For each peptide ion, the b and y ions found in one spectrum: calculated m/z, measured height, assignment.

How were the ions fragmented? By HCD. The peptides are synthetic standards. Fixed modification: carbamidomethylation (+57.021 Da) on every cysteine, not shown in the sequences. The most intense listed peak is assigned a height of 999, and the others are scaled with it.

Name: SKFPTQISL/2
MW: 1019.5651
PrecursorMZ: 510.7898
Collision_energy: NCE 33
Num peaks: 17
132.1019 448 y1
216.1343 420 b2
219.1339 999 y2
281.1552 24 b5^2+
332.2180 46 y3
345.1845 198 b6^2+
363.2027 263 b3
401.7265 24 b7^2+
445.2425 29 b8^2+
460.2554 43 b4
561.3031 69 b5
658.3770 68 y6
689.3617 389 b6
802.4457 191 b7
805.4454 139 y7
889.4778 50 b8
933.5404 7 y8

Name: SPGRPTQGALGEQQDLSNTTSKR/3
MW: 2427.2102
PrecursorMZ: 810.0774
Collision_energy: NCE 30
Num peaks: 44
175.1190 218 y1
185.0921 43 b2
303.2139 60 y2
390.2459 94 y3
391.2012 92 b8^2+
397.2118 140 y7^2+
398.2146 266 b4
426.7198 287 b9^2+
453.7538 250 y8^2+
483.2618 225 b10^2+
491.2936 164 y4
511.2673 110 y9^2+
511.7725 217 b11^2+
575.2966 136 y10^2+
576.2938 328 b12^2+
592.3413 212 y5
596.3151 57 b6
639.3259 227 y11^2+
640.3231 279 b13^2+
703.8472 116 y12^2+
704.3524 261 b14^2+
706.3842 351 y6
724.3737 246 b7
732.3578 290 y13^2+
761.8658 545 b15^2+
781.3951 228 b8
788.8999 85 y14^2+
793.4163 999 y7
818.4079 136 b16^2+
824.4185 129 y15^2+
852.4323 544 b9
852.9292 47 y16^2+
906.5003 404 y8
965.5163 570 b10
1016.0087 57 y19^2+
1021.5273 796 y9
1022.5378 592 b11
1149.5858 470 y10
1151.5803 569 b12
1277.6444 164 y11
1279.6389 201 b13
1407.6975 77 b14
1463.7085 143 y13
1522.7245 132 b15

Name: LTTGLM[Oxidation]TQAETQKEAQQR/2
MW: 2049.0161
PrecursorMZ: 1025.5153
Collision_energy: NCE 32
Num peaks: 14
175.1190 141 y1
303.1775 204 y2
373.2082 154 b4
431.2361 131 y3
502.2732 639 y4
631.3158 570 y5
759.4108 394 y6
887.4694 398 y7
918.4495 347 y16^2+
988.5170 540 y8
1117.5596 661 y9
1188.5967 999 y10
1316.6553 496 y11
1417.7030 610 y12

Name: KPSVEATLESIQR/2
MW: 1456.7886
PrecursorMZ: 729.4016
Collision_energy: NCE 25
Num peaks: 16
175.1190 263 y1
226.1550 544 b2
412.2554 192 b4
503.2936 192 y4
541.2980 215 b5
612.3351 87 b6
632.3362 160 y5
665.3541 999 y12^2+
713.3828 75 b7
745.4203 138 y6
846.4680 193 y7
917.5051 280 y8
955.5095 120 b9
1046.5476 389 y9
1145.6161 86 y10
1232.6481 337 y11

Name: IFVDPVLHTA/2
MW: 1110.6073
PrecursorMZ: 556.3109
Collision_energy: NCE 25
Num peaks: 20
191.1026 19 y2
261.1598 930 b2
319.1870 75 y6^2+
328.1616 118 y3
360.2282 124 b3
376.7005 13 y7^2+
426.2347 25 y8^2+
441.2456 48 y4
461.2633 6 b8^2+
475.2551 157 b4
499.7689 88 y9^2+
511.7871 15 b9^2+
540.3140 10 y5
637.3668 595 y6
671.3763 12 b6
752.3937 496 y7
784.4603 14 b7
851.4622 999 y8
921.5193 11 b8
998.5306 202 y9